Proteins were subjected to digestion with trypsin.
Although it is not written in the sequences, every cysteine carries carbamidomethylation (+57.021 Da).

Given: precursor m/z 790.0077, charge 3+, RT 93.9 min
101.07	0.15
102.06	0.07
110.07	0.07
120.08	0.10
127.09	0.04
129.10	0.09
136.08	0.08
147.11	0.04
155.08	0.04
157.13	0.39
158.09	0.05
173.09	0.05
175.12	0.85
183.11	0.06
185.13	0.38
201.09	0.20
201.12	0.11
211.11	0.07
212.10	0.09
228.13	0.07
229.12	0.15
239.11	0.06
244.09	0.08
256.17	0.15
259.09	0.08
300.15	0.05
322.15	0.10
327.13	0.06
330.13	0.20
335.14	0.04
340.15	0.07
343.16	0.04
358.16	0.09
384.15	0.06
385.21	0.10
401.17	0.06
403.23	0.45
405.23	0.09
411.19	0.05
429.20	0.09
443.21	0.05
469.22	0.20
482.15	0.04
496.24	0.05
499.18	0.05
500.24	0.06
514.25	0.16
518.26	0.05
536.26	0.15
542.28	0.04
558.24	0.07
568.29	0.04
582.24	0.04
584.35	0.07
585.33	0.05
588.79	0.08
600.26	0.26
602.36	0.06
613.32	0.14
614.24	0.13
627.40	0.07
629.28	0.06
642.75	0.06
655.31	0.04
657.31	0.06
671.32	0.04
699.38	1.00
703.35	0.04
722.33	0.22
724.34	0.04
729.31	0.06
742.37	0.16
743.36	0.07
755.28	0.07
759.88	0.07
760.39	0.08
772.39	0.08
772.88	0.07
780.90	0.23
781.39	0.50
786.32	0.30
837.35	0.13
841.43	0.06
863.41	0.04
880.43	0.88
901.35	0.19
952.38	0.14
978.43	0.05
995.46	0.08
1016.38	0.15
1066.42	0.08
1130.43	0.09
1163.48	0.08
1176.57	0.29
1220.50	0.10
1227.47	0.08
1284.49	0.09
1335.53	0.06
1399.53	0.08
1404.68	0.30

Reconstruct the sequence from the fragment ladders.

The precursor has m/z 790.0077 and charge 3+, which gives a neutral mass of 2367.001 Da.

y ions read from the C-terminal end; the starting point is water plus a proton (19.018):
y1 175.12: +156.10 = R
y2 322.15: +147.03 = M(+15.99)
y3 469.22: +147.07 = F
y4 600.26: +131.04 = M
y5 729.31: +129.05 = E
y6 786.32: +57.01 = G
y7 901.35: +115.03 = D
y8 1016.38: +115.03 = D
y9 1130.43: +114.05 = N
y10 1227.47: +97.04 = P
y11 1284.49: +57.02 = G
y12 1399.53: +115.04 = D
MH+ - last y ion: 968.48 = a gap, left open

Beginning at a proton (1.007), read the b ions from the N-terminus:
b2 185.13: +184.12 = a gap that may be A + L/I (this step gives no order)
b3 256.17: +71.04 = A
b4 385.21: +129.04 = E
b5 514.25: +129.04 = E
b6 613.32: +99.07 = V
b7 742.37: +129.05 = E
b8 841.43: +99.06 = V

From b 841.43, y 1399.53 and the neutral mass: 128.06 = Q

These steps get as far as [184.12]AEEVEVQDGPNDDGEMFM(ox)R, leaving the gaps open.

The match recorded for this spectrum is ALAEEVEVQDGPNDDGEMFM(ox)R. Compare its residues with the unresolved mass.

184.12 Da is AL, whose residues add up to 184.121.
The peptide's calculated mass is 2366.999 Da.

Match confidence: 0.98
What each peak is:
ion	m/z
y1	175.12
y2	322.15
y3	469.22
y4	600.26
y5	729.31
y6	786.32
y7	901.35
y8	1016.38
y9	1130.43
y10	1227.47
y10++	614.24
y11	1284.49
y11++	642.75
y12	1399.53
b2	185.13
b3	256.17
b4	385.21
b5	514.25
b6	613.32
b7	742.37
b8	841.43
y1-NH3	158.09
y3-CH4SO	405.23
y4-CH4SO	536.26
y6-CH4SO	722.33
y7-CH4SO	837.35
y8-CH4SO	952.38
y9-CH4SO	1066.42
y10-CH4SO	1163.48
y10-CH4SO++	582.24
y11-CH4SO	1220.50
y12-CH4SO	1335.53
y13-H2O++	755.28
b5-H2O	496.24
b7-H2O	724.34
a2	157.13
int PND	327.13
int AEE	330.13
int EEV-H2O	340.15
int VQD	343.16
int EEV	358.16
int DGPN	384.15
int AEEV	429.20
int LAEE	443.21
int PNDDG	499.18
immonium Q	101.07
immonium E	102.06
immonium F	120.08